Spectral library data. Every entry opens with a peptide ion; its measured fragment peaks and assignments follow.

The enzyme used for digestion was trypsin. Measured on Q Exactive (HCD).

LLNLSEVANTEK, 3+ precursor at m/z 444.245
(102.055 548) <imm E>;
(120.081 999);
(129.102 429) <y1-H2O>;
(130.050 149);
(130.086 180) <y1-NH3>;
(136.076 326);
(143.118 139);
(147.113 328) <y1>;
(167.055 172);
(183.113 222);
(186.087 153);
(191.118 484);
(199.071 178);
(199.180 440) <a2>;
(200.139 401);
(201.123 370);
(216.098 125);
(217.081 143);
(219.113 177);
(227.175 352) <b2>;
(228.134 497);
(258.144 206) <y2-H2O>;
(276.155 193) <y2>;
(287.134 117) <int. ANT>;
(296.196 101);
(297.155 194);
(312.155 165);
(334.720 503);
(341.218 681) <b3>;
(359.028 949);
(377.202 304) <y3>;
(410.239 125);
(426.306 111);
(474.218 150) <y4-NH3>;
(491.245 412) <y4>;
(562.282 996) <y5>;
(571.381 241);
(658.388 112);
(661.350 342) <y6>;
(668.434 368)
Posterior probability: 99%